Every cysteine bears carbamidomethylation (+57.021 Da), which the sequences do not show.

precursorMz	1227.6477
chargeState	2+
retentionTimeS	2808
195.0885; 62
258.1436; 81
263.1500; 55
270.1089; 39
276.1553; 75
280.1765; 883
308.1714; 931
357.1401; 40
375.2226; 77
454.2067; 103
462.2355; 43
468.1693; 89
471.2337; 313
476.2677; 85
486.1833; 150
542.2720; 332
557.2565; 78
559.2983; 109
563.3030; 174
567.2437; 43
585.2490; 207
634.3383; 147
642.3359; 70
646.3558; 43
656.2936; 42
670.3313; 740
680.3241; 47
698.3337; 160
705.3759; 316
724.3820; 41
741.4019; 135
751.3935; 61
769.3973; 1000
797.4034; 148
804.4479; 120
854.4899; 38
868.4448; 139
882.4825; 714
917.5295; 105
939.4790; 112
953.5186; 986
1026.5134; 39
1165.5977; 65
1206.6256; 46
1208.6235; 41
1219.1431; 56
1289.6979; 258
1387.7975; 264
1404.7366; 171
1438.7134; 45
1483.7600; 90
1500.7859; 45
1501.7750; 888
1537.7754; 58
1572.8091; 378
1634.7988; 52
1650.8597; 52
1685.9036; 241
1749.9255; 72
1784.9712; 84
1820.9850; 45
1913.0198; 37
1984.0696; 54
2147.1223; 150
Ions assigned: none
Plausible peptides: unassigned

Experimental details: Proteins were proteolysed with trypsin. Fragmentation | HCD.